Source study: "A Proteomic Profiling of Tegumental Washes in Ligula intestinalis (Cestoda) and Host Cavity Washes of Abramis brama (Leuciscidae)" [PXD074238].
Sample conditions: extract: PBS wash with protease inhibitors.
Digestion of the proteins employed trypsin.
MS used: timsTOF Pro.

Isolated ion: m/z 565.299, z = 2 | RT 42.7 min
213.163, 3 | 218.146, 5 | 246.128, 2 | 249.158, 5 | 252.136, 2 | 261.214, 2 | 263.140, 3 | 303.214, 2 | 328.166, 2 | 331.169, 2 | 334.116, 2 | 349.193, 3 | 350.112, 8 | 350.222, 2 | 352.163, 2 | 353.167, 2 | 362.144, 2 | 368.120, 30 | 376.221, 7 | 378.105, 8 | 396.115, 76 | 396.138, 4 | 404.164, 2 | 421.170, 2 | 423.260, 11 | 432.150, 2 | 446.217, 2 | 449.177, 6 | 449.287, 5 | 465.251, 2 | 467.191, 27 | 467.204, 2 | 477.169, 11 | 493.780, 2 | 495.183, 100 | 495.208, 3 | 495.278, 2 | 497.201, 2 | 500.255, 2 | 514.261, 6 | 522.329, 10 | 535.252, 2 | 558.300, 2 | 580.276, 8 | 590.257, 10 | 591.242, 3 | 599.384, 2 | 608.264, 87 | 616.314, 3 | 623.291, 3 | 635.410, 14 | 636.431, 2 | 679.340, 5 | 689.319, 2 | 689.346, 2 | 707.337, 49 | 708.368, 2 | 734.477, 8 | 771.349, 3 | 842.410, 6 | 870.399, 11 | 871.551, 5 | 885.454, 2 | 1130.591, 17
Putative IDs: {"[Formyl]-DDHVLVYLK": 0.45, "[Formyl]-DDHVIVYLK": 0.45}
Peak assignments for the leading candidate: 263.14 -> internal VY, 352.16 -> internal DHV, 368.12 -> a(3), 376.22 -> internal LVY, 378.11 -> b(3)-H2O, 396.12 -> b(3), 423.26 -> y(3), 449.29 -> internal HVLV, 467.19 -> a(4), 477.17 -> b(4)-H2O, 493.78 -> y(8)²⁺, 495.18 -> b(4), 522.33 -> y(4), 580.28 -> a(5), 590.26 -> b(5)-H2O, 608.26 -> b(5), 635.41 -> y(5), 679.34 -> a(6), 689.32 -> b(6)-H2O, 707.34 -> b(6), 734.48 -> y(6), 842.41 -> a(7), 870.40 -> b(7), 871.55 -> y(7)